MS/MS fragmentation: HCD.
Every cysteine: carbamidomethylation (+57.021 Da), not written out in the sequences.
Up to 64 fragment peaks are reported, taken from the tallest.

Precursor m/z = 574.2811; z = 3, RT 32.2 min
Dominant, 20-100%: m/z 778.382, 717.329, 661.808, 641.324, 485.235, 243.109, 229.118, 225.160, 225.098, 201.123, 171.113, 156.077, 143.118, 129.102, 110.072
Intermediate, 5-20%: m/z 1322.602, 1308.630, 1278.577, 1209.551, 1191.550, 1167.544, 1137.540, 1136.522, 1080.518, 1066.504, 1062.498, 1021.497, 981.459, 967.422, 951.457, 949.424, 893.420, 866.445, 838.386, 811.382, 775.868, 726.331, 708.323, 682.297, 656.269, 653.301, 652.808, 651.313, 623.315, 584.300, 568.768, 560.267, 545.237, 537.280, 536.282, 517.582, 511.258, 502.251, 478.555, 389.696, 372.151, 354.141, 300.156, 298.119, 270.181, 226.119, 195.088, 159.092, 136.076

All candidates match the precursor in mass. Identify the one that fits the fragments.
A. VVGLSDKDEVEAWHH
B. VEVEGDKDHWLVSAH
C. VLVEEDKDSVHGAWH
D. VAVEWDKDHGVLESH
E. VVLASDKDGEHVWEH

D: VAVEWDKDHGVLESH.

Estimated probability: 0.99
Peak assignments: 110.072 Imm-H, 143.118 a2, 156.077 y1, 159.092 Imm-W, 171.113 b2, 195.088 internal HG, 201.123 internal VE-28, 225.098 y2-18, 229.118 internal VE, 243.109 y2, 270.181 b3, 300.156 internal AVE, 354.141 y3-18, 372.151 y3, 389.696 y7^2, 485.235 y4, 502.251 y9-18^2, 511.258 y9^2, 517.582 y13^3, 545.237 internal WDKD, 560.267 b10-18^2, 568.768 y10^2, 584.300 y5, 623.315 y6-18, 641.324 y6, 652.808 y11-18^2, 653.301 y11-17^2, 661.808 y11^2, 717.329 y12-18^2, 726.331 y12^2, 775.868 y13^2, 778.382 y7, 811.382 y14^2, 893.420 y8, 1021.497 y9, 1062.498 b9-18, 1080.518 b9, 1136.522 y10, 1137.540 b10, 1322.602 y11